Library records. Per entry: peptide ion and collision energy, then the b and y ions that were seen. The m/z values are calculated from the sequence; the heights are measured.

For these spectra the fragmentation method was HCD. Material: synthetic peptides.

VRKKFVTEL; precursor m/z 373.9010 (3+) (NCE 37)
(132.102 100) (y1+)
(256.177 24) (b2+)
(256.687 9) (b4++)
(330.221 16) (b5++)
(379.755 6) (b6++)
(384.272 20) (b3+)
(430.279 9) (b7++)
(512.367 25) (b4+)
(659.435 22) (b5+)
(758.504 18) (b6+)

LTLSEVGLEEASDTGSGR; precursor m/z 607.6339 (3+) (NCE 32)
(175.119 36) (y1+)
(215.139 100) (b2+)
(232.140 8) (y2+)
(376.194 21) (y4+)
(477.242 38) (y5+)
(544.298 23) (b5+)
(592.269 30) (y6+)
(679.301 76) (y7+)
(700.388 18) (b7+)
(750.338 38) (y8+)
(879.380 34) (y9+)
(1008.423 26) (y10+)
(1178.528 22) (y12+)

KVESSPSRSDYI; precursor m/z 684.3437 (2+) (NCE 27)
(132.102 2) (y1+)
(228.171 15) (b2+)
(295.165 8) (y2+)
(357.213 15) (b3+)
(444.245 5) (b4+)
(531.277 15) (b5+)
(537.265 49) (b10++)
(618.796 31) (b11++)
(620.296 2) (y11++)
(740.357 2) (y6+)
(837.410 44) (y7+)
(871.463 2) (b8+)
(924.442 22) (y8+)
(1011.474 46) (y9+)
(1073.522 8) (b10+)
(1140.517 100) (y10+)
(1236.585 2) (b11+)
(1239.585 48) (y11+)

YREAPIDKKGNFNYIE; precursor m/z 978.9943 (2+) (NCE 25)
(261.145 2) (y2+)
(320.172 4) (b2+)
(449.214 6) (b3+)
(520.251 17) (b4+)
(538.251 2) (y4+)
(636.838 3) (b11++)
(710.373 7) (b12++)
(730.388 8) (b6+)
(767.394 24) (b13++)
(845.415 59) (b7+)
(848.926 56) (b14++)
(856.384 3) (y7+)
(897.463 12) (y15++)
(905.468 100) (b15++)
(973.510 14) (b8+)
(984.479 12) (y8+)
(1101.605 17) (b9+)
(1112.573 31) (y9+)
(1158.627 3) (b10+)
(1227.600 3) (y10+)
(1419.738 3) (b12+)
(1437.737 3) (y12+)

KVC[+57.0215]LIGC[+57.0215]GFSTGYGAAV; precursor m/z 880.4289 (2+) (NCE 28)
(118.086 11) (y1+)
(189.123 68) (y2+)
(228.171 7) (b2+)
(260.160 10) (y3+)
(317.182 22) (y4+)
(388.201 13) (b3+)
(480.245 16) (y5+)
(501.285 32) (b4+)
(614.369 100) (b5+)
(638.314 13) (y7+)
(640.810 16) (b12++)
(671.391 16) (b6+)
(722.342 20) (b13++)
(725.346 11) (y8+)
(750.852 52) (b14++)
(786.371 40) (b15++)
(821.889 21) (b16++)
(831.422 31) (b7+)
(888.443 11) (b8+)
(929.436 4) (y10+)
(1035.511 52) (b9+)
(1122.543 31) (b10+)
(1146.488 18) (y12+)
(1223.591 26) (b11+)
(1259.573 5) (y13+)
(1280.613 34) (b12+)
(1443.676 23) (b13+)
(1500.697 4) (b14+)
(1571.734 4) (b15+)

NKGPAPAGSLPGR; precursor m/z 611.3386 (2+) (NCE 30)
(175.119 4) (y1+)
(243.145 27) (b2+)
(300.167 18) (b3+)
(329.188 10) (y7++)
(329.193 10) (y3+)
(377.714 17) (y8++)
(413.233 1) (y9++)
(442.277 1) (y4+)
(461.759 1) (y10++)
(468.257 9) (b5+)
(490.270 6) (y11++)
(529.309 1) (y5+)
(554.317 18) (y12++)
(586.331 8) (y6+)
(657.368 3) (y7+)
(754.421 51) (y8+)
(825.458 6) (y9+)
(893.484 1) (b10+)
(922.510 50) (y10+)
(979.532 100) (y11+)